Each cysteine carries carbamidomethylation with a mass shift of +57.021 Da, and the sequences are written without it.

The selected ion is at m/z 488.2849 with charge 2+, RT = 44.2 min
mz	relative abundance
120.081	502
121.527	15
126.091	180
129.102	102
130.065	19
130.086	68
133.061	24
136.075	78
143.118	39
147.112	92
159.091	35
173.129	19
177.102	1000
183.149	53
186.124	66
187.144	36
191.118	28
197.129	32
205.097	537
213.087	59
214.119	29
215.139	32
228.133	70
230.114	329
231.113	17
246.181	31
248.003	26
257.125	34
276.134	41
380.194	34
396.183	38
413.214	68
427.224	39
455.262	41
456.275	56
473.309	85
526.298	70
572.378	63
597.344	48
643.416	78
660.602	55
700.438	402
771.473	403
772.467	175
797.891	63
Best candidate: GFAGAVNIVK (0.99)
Modifications: none | Elemental formula: C45H74N12O12 | Error: +0.3 ppm | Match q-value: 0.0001 | Source protein: Myosin E, putative (PF3D7_0613900, C6KSY1) | Measured neutral mass: 974.555 Da | Stretches of unproven order: G1-F2, N7-I8
Marked peaks:
| m/z | ion |
|---|---|
| 120.08 | immonium F |
| 129.10 | y1-H2O |
| 130.09 | y1-NH3 |
| 147.11 | y1 |
| 177.10 | a2 |
| 186.12 | internal-VN-CO |
| 205.10 | b2 |
| 214.12 | internal-VN |
| 228.13 | internal-NI |
| 246.18 | y2 |
| 276.13 | b3 |
| 473.31 | y4 |
| 572.38 | y5 |
| 643.42 | y6 |
| 700.44 | y7 |
| 771.47 | y8 |

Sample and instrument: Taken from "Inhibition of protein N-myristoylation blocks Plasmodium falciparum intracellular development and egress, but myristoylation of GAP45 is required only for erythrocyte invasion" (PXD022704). The sample was sourced from Plasmodium falciparum 3D7. Sample conditions: strain: 3D7; material: schizont-stage parasites (saponin-lysed infected erythrocytes); treatment: vehicle (DMSO); time: 11 hours labelling, 34 to 45 hours post-invasion; medium: RPMI 1640 with Albumax II; extract: YnMyr-labelled proteins, neutravidin enriched. The peptides result from digestion with trypsin. Tandem mass spectra were obtained on Q Exactive.